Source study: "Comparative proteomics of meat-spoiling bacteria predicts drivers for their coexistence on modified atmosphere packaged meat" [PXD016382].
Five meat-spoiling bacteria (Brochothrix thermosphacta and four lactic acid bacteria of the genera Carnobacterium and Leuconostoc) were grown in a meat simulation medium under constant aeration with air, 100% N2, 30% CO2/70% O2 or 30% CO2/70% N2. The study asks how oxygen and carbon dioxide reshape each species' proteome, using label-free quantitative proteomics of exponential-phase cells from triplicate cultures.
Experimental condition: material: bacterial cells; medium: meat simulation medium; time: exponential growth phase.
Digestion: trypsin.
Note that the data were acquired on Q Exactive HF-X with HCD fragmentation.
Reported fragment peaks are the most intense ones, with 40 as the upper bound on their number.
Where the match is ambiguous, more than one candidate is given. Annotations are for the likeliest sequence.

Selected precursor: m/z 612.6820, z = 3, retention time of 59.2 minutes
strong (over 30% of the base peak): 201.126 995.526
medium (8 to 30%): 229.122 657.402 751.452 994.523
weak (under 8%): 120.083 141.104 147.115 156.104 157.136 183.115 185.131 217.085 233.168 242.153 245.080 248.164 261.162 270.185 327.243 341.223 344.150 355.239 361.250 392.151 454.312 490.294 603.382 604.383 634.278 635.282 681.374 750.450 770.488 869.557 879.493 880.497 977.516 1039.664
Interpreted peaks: 261.162 is b2, 120.083 is immonium F, 233.168 is a2, 147.115 is y1, 681.374 is y12(2+)
Assignment: LFTITGLDNIMSINRK (uncertain, 60%)